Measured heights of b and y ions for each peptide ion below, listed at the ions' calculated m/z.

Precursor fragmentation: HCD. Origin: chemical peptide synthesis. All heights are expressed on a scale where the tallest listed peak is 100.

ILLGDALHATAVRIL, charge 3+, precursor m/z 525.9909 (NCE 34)
BEGIN PEAKS
ion at 227.175, 51 = b2;
ion at 245.186, 1 = y2;
ion at 340.259, 1 = b3;
ion at 401.287, 8 = y3;
ion at 440.772, 53 = y8++;
ion at 497.314, 7 = y9++;
ion at 500.355, 5 = y4;
ion at 532.832, 12 = y10++;
ion at 571.393, 11 = y5;
ion at 590.346, 7 = y11++;
ion at 618.857, 48 = y12++;
ion at 666.393, 9 = b13++;
ion at 672.440, 36 = y6;
ion at 675.399, 100 = y13++;
ion at 722.935, 2 = b14++;
ion at 731.941, 24 = y14++;
ion at 743.477, 58 = y7;
ion at 880.536, 44 = y8;
ion at 993.620, 7 = y9;
ion at 1064.657, 2 = y10;
ion at 1236.706, 4 = y12
END PEAKS

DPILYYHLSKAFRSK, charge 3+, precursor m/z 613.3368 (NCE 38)
BEGIN PEAKS
ion at 147.113, 15 = y1;
ion at 213.087, 62 = b2;
ion at 234.145, 4 = y2;
ion at 269.161, 2 = y4++;
ion at 326.171, 39 = b3;
ion at 368.727, 2 = y6++;
ion at 390.246, 13 = y3;
ion at 412.243, 4 = y7++;
ion at 439.255, 8 = b4;
ion at 468.785, 4 = y8++;
ion at 537.314, 71 = y4;
ion at 602.318, 2 = b5;
ion at 608.352, 39 = y5;
ion at 618.846, 35 = y10++;
ion at 700.378, 38 = y11++;
ion at 736.446, 21 = y6;
ion at 756.920, 45 = y12++;
ion at 765.382, 1 = b6;
ion at 813.462, 14 = y13++;
ion at 823.478, 100 = y7;
ion at 936.562, 68 = y8;
ion at 1073.621, 25 = y9;
ion at 1236.685, 10 = y10;
ion at 1399.748, 4 = y11
END PEAKS

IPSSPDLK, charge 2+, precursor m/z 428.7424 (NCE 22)
BEGIN PEAKS
ion at 147.113, 1 = y1;
ion at 211.144, 6 = b2;
ion at 260.197, 21 = y2;
ion at 372.200, 100 = y7++;
ion at 472.277, 2 = y4;
ion at 559.309, 2 = y5;
ion at 597.288, 15 = b6;
ion at 646.341, 19 = y6;
ion at 743.393, 27 = y7
END PEAKS

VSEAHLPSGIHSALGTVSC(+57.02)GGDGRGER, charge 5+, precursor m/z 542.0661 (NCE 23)
BEGIN PEAKS
ion at 187.108, 4 = b2;
ion at 287.656, 8 = y5++;
ion at 321.807, 6 = y9+++;
ion at 350.818, 16 = y10+++;
ion at 373.681, 2 = y7++;
ion at 383.840, 4 = y11+++;
ion at 402.191, 29 = y8++;
ion at 482.207, 33 = y9++;
ion at 496.264, 4 = b10++;
ion at 519.939, 2 = b16+++;
ion at 524.246, 6 = b5;
ion at 525.723, 100 = y10++;
ion at 575.257, 8 = y11++;
ion at 581.972, 4 = b18+++;
ion at 637.330, 6 = b6;
ion at 643.828, 4 = b13++;
ion at 654.292, 4 = y13++;
ion at 690.664, 6 = y21+++;
ion at 700.370, 4 = b14++;
ion at 728.881, 10 = b15++;
ion at 779.405, 27 = b16++;
ion at 828.939, 6 = b17++
END PEAKS

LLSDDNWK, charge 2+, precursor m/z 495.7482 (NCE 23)
BEGIN PEAKS
ion at 227.175, 33 = b2;
ion at 314.207, 2 = b3;
ion at 382.664, 1 = y6++;
ion at 439.206, 3 = y7++;
ion at 562.262, 2 = y4;
ion at 677.289, 4 = y5;
ion at 764.321, 100 = y6;
ion at 877.405, 13 = y7
END PEAKS

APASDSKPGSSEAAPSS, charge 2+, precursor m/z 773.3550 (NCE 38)
BEGIN PEAKS
ion at 169.097, 27 = b2;
ion at 193.082, 14 = y2;
ion at 240.134, 8 = b3;
ion at 290.135, 100 = y3;
ion at 327.166, 4 = b4;
ion at 361.172, 7 = y4;
ion at 442.193, 8 = b5;
ion at 529.225, 13 = b6;
ion at 557.754, 6 = b12++;
ion at 593.273, 3 = b13++;
ion at 657.320, 13 = b7;
ion at 889.390, 2 = y10;
ion at 1114.501, 2 = b12;
ion at 1185.538, 4 = b13;
ion at 1256.575, 6 = b14
END PEAKS

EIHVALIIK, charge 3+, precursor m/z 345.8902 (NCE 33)
BEGIN PEAKS
ion at 147.113, 100 = y1;
ion at 187.144, 6 = y3++;
ion at 260.197, 64 = y2;
ion at 373.281, 22 = y3;
ion at 380.193, 22 = b3;
ion at 397.268, 4 = y7++;
ion at 479.261, 6 = b4;
ion at 486.365, 4 = y4;
ion at 550.298, 6 = b5
END PEAKS

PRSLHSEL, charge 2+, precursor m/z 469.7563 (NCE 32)
BEGIN PEAKS
ion at 132.102, 8 = y1;
ion at 254.161, 9 = b2;
ion at 296.172, 100 = b5++;
ion at 339.688, 89 = b6++;
ion at 341.193, 10 = b3;
ion at 348.177, 5 = y3;
ion at 404.209, 78 = b7++;
ion at 454.277, 37 = b4;
ion at 485.235, 4 = y4;
ion at 591.336, 67 = b5;
ion at 678.368, 17 = b6;
ion at 807.411, 8 = b7;
ion at 841.453, 3 = y7
END PEAKS

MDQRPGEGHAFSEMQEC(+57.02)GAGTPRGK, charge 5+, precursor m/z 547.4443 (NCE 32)
BEGIN PEAKS
ion at 147.113, 11 = y1;
ion at 204.134, 5 = y2;
ion at 229.148, 4 = y4++;
ion at 247.075, 6 = b2;
ion at 266.121, 4 = b4++;
ion at 279.672, 3 = y5++;
ion at 301.820, 4 = y9+++;
ion at 308.182, 9 = y6++;
ion at 343.701, 5 = y7++;
ion at 360.235, 3 = y3;
ion at 372.212, 21 = y8++;
ion at 409.517, 4 = b11+++;
ion at 452.227, 35 = y9++;
ion at 457.288, 54 = y4;
ion at 474.215, 3 = y13+++;
ion at 481.542, 6 = b13+++;
ion at 504.719, 25 = b9++;
ion at 516.748, 22 = y10++;
ion at 531.234, 9 = b4;
ion at 540.238, 27 = b10++;
ion at 558.336, 12 = y5;
ion at 580.777, 8 = y11++;
ion at 613.772, 19 = b11++;
ion at 615.357, 73 = y6;
ion at 628.287, 3 = b5;
ion at 646.298, 8 = y12++;
ion at 657.288, 23 = b12++;
ion at 710.819, 4 = y13++;
ion at 721.810, 100 = b13++;
ion at 743.416, 52 = y8;
ion at 754.335, 9 = y14++;
ion at 787.330, 27 = b14++;
ion at 814.351, 5 = b7;
ion at 827.869, 6 = y15++;
ion at 851.359, 9 = b15++;
ion at 863.388, 5 = y16++;
ion at 871.373, 3 = b8;
ion at 903.447, 16 = y9;
ion at 915.880, 4 = b16++;
ion at 1008.432, 3 = b9;
ion at 1032.489, 5 = y10;
ion at 1079.469, 3 = b10
END PEAKS

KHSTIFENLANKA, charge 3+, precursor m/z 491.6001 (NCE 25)
BEGIN PEAKS
ion at 218.150, 14 = y2;
ion at 258.661, 6 = y5++;
ion at 266.161, 9 = b2;
ion at 284.166, 9 = b5++;
ion at 315.682, 9 = y6++;
ion at 332.193, 19 = y3;
ion at 353.193, 3 = b3;
ion at 357.700, 20 = b6++;
ion at 380.203, 3 = y7++;
ion at 403.230, 100 = y4;
ion at 422.222, 39 = b7++;
ion at 453.738, 16 = y8++;
ion at 454.241, 12 = b4;
ion at 479.243, 36 = b8++;
ion at 516.314, 30 = y5;
ion at 535.785, 23 = b9++;
ion at 567.325, 34 = b5;
ion at 571.304, 10 = b10++;
ion at 628.325, 8 = b11++;
ion at 630.357, 44 = y6;
ion at 672.849, 4 = y12++;
ion at 714.393, 16 = b6;
ion at 759.400, 23 = y7;
ion at 843.436, 15 = b7;
ion at 906.468, 11 = y8;
ion at 957.479, 20 = b8
END PEAKS

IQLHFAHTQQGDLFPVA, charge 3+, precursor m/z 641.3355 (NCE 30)
BEGIN PEAKS
ion at 189.123, 3 = y2;
ion at 242.150, 8 = b2;
ion at 286.176, 43 = y3;
ion at 355.234, 2 = b3;
ion at 433.245, 1 = y4;
ion at 492.293, 3 = b4;
ion at 538.785, 2 = b9++;
ion at 602.815, 8 = b10++;
ion at 631.325, 4 = b11++;
ion at 639.361, 2 = b5;
ion at 688.839, 100 = b12++;
ion at 710.398, 2 = b6;
ion at 745.381, 78 = b13++;
ion at 818.915, 30 = b14++;
ion at 847.457, 2 = b7;
ion at 948.505, 1 = b8;
ion at 1076.564, 2 = b9
END PEAKS

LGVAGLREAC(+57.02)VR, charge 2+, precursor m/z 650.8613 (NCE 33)
BEGIN PEAKS
ion at 171.113, 27 = b2;
ion at 175.119, 100 = y1;
ion at 270.181, 41 = b3;
ion at 274.187, 9 = y2;
ion at 341.218, 11 = b4;
ion at 398.240, 7 = b5;
ion at 434.218, 6 = y3;
ion at 452.245, 2 = y7++;
ion at 480.756, 11 = y8++;
ion at 505.255, 39 = y4;
ion at 511.324, 3 = b6;
ion at 514.271, 8 = b10++;
ion at 516.274, 8 = y9++;
ion at 565.809, 6 = y10++;
ion at 594.319, 8 = y11++;
ion at 634.298, 32 = y5;
ion at 667.425, 12 = b7;
ion at 790.399, 4 = y6;
ion at 796.468, 18 = b8;
ion at 867.505, 10 = b9;
ion at 960.504, 3 = y8;
ion at 1027.535, 17 = b10;
ion at 1031.542, 3 = y9;
ion at 1126.604, 22 = b11
END PEAKS